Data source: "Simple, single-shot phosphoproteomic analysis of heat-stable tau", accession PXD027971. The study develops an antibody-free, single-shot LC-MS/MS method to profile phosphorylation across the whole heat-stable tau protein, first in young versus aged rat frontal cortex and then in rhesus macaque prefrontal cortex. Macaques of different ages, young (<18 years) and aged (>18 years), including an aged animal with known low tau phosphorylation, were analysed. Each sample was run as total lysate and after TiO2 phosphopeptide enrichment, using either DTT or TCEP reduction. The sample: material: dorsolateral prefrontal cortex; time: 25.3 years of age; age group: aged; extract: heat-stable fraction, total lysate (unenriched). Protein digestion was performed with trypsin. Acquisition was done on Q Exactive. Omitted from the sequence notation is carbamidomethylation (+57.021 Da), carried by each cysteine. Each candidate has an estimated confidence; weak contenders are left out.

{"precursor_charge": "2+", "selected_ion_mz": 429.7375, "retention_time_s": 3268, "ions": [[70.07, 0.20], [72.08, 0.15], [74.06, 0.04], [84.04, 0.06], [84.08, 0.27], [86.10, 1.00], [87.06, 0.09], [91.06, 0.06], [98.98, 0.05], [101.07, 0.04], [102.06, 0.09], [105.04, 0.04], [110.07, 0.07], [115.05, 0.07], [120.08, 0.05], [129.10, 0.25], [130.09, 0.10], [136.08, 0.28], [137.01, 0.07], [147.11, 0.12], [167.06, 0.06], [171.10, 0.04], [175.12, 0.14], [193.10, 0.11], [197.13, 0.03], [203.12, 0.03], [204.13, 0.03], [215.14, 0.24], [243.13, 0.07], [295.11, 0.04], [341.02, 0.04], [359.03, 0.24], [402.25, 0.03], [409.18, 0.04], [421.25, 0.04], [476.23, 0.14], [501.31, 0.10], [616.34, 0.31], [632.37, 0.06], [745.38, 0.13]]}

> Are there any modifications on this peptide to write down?
No reportable modification.

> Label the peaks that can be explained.
175.12 = y1 | 402.25 = y3 | 501.31 = y4 | 616.34 = y5 | 745.38 = y6 | 243.13 = b2 | 215.14 = a2 | 72.08 = imm(V) | 84.04 = imm(E-H2O) | 86.10 = imm(L/I) | 87.06 = imm(N) | 102.06 = imm(E)

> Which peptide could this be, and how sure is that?
LEDVNIR
Assignment confidence: near certain
Runners-up: none